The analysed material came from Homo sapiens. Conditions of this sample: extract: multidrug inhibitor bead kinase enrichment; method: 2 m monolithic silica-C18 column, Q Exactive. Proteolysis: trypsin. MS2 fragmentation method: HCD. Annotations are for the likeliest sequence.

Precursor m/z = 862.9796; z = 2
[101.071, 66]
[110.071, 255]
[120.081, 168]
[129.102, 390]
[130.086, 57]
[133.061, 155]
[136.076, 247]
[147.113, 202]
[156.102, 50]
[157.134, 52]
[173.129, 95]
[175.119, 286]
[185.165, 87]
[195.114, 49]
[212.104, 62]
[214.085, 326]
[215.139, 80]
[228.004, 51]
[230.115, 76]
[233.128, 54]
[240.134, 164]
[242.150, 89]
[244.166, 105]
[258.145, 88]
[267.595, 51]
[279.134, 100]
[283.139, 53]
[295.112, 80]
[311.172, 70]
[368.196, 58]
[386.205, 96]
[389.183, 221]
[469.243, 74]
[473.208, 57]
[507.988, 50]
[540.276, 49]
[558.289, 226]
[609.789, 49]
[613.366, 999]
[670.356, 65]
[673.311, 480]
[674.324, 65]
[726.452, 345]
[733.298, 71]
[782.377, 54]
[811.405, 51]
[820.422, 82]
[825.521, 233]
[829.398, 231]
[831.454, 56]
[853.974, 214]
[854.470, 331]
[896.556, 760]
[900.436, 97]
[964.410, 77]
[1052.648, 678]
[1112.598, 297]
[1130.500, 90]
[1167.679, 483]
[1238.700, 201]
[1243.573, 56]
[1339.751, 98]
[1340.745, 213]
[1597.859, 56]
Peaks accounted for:
175.119	y1 +R
613.366	y5
726.452	y6 +I
825.521	y7 +V
896.556	y8 +A
1052.648	y10 +GV
1167.679	y11 +D
1238.700	y12 +A
1339.751	y13 +T
258.145	b2 +KE
386.205	b3 +Q
558.289	b5 +TA
673.311	b6 +D
829.398	b8 +GV
900.436	b9 +A
1112.598	b11 +VI
240.134	b2-H2O
368.196	b3-H2O
469.243	b4-H2O
540.276	b5-H2O
811.405	b8-H2O
853.974	p-H2O²⁺
854.470	p-NH3²⁺
212.104	internal QT-H2O
230.115	internal QT
101.071	Imm-Q
Peptide call: KEQTADGVAVIPVLQ(deam)R
ID confidence: 99%
Runners-up: none in contention
Mods: deamidation on Q15
Calculated mass: 1723.9468 Da
Error: -1.3 ppm
Taxon: Homo sapiens
Neutral mass: 1723.945 Da
Order taken from the database: K1-E2, G7-V8, P12-Q15